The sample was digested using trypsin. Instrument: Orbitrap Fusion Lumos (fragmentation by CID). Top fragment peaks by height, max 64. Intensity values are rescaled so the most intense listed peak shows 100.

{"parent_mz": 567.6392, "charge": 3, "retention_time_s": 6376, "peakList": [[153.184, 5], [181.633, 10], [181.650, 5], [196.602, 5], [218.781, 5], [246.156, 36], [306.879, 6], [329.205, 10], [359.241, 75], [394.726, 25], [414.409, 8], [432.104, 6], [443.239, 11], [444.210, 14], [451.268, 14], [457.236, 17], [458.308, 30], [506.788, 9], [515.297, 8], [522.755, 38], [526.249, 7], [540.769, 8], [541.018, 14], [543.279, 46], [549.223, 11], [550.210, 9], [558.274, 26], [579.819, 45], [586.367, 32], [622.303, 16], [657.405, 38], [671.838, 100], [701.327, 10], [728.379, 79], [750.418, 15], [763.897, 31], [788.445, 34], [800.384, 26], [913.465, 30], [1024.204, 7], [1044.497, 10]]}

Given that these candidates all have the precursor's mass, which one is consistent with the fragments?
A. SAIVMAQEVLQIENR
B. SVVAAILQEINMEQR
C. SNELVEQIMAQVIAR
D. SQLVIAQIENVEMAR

SNELVEQIMAQVIAR, option C.

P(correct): 0.99
Peaks accounted for: 359.241 y3+ | 543.279 b5+ | 579.819 y10++ | 657.405 y6+ | 246.156 y2+ | 788.445 y7+ | 586.367 y5+ | 458.308 y4+ | 913.465 b8+ | 800.384 b7+ | 394.726 y7++ | 750.418 y13++ | 451.268 y8++ | 444.210 b4+ | 1044.497 b9+ | 329.205 y6++ | 506.788 y9-NH3++ | 515.297 y9++ | 526.249 b5-NH3+